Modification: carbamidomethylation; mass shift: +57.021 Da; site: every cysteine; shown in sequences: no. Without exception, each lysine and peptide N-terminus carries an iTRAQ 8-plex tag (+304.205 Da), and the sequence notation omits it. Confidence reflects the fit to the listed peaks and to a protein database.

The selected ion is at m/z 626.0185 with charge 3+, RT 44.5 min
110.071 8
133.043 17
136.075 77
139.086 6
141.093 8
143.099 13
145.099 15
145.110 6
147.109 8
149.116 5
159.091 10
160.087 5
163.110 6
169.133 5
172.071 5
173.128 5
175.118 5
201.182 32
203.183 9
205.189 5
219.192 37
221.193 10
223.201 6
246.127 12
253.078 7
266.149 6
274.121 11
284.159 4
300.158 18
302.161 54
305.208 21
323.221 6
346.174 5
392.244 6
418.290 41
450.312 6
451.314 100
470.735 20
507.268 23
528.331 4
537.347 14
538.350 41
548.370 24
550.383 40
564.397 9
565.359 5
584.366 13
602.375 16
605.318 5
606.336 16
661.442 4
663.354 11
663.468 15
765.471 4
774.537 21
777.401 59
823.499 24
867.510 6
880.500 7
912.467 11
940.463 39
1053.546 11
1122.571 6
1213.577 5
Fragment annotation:
y1 +K 451.314
y2 +V 550.383
y3 +L 663.468
y4 +C 823.499
b1 +S 392.244
b2 +D 507.268
b3 +V 606.336
b4 +G 663.354
b5 +N 777.401
b6 +Y 940.463
b7 +I 1053.546
b8 +C 1213.577
a6 912.467
int GN 172.071
int IC-CO 246.127
int IC 274.121
C(cam) immonium 133.043
Y immonium 136.075
Putative peptide: SDVGNYICLVK
ID confidence: 0.99
Other possibilities: none found
Modifications: only the fixed ones
Explained intensity: 46%
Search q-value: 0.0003
Protein: Basigin (C7M84_009203, A0A3R7MY06)
Species: Penaeus vannamei
Neutral mass: 1875.034 Da

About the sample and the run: organism=Penaeus vannamei. Recorded for this sample: material: hepatopancreas; treatment: white spot syndrome virus infection; time: 12 h post infection. Proteolysis: trypsin. Instrument = Q Exactive HF.